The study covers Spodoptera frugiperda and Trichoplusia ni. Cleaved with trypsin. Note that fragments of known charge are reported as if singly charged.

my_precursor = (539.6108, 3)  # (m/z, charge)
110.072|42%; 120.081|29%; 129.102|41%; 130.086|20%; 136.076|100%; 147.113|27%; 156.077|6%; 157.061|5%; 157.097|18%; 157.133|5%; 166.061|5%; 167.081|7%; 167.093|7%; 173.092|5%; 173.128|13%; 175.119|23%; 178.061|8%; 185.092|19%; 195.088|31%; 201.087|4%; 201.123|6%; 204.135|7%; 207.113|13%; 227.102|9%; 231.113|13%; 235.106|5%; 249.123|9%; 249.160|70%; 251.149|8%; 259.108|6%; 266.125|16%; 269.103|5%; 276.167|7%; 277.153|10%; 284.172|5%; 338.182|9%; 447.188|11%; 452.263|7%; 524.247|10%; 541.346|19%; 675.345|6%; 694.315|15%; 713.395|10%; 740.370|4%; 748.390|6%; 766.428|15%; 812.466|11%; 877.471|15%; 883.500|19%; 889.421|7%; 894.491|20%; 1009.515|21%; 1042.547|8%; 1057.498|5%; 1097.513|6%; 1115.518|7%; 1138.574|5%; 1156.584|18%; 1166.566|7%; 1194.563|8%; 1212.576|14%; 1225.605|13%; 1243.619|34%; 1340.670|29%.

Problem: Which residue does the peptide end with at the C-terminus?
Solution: Lysine, written K.

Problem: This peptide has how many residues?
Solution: Residue count: 14.

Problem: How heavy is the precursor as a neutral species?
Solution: 1615.811 Da [(m/z − 1.00728) × 3].

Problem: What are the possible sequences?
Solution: YIPSFDQGTRPAHK
Est. probability: 0.99

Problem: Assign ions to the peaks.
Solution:
147.113  y1
284.172  y2
452.263  y4
766.428  y7
894.491  y8
1009.515  y9
1156.584  y10
1243.619  y11
1340.670  y12
277.153  b2
129.102  y1-H2O
130.086  y1-NH3
338.182  y3-NH3
877.471  y8-NH3
1138.574  y10-H2O
1225.605  y11-H2O
249.160  a2
157.097  internal PS-CO
167.081  internal PS-H2O
185.092  internal PS
207.113  internal SF-CO
235.106  internal SF
447.188  internal PSFD
110.072  immonium H
120.081  immonium F
136.076  immonium Y

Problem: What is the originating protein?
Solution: RNA helicase (LOC118271966, A0A9R0DND3, Spodoptera frugiperda), residues 442 to 455 (other genes whose proteins hold it: 1).

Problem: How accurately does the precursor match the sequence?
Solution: The calculated m/z equals 539.6108; accordingly, the error equals -0.1 ppm.

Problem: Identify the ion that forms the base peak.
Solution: Assignment for m/z 136.076: immonium Y, i.e. the immonium ion of tyrosine.